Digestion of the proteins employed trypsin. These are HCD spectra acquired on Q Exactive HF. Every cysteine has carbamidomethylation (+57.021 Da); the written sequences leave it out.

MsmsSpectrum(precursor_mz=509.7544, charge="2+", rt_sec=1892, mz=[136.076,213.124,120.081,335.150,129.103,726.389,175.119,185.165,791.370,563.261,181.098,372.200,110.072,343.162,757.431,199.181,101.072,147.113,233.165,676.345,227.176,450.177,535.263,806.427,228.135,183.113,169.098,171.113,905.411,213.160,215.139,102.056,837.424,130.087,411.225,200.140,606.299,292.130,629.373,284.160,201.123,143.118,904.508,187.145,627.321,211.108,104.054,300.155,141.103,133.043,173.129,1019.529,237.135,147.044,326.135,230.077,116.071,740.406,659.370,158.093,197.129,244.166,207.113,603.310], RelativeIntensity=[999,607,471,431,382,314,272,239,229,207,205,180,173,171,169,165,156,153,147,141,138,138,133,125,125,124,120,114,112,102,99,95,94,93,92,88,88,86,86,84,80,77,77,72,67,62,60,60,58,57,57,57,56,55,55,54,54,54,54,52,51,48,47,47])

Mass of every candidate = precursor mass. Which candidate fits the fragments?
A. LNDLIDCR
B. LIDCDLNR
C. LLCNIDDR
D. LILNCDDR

Candidate A. Matches (b and y ions) = 9 for A, 3 for B, 3 for C and 3 for D.

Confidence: 99%
Interpreted peaks:
| m/z | ion |
|---|---|
| 175.12 | y(1)+ |
| 335.15 | y(2)+ |
| 450.18 | y(3)+ |
| 563.26 | y(4)+ |
| 676.35 | y(5)+ |
| 791.37 | y(6)+ |
| 905.41 | y(7)+ |
| 228.14 | b(2)+ |
| 343.16 | b(3)+ |
| 158.09 | y(1)-NH3+ |
| 211.11 | b(2)-NH3+ |
| 326.14 | b(3)-NH3+ |
| 200.14 | a(2)+ |
| 133.04 | immonium C(cam) |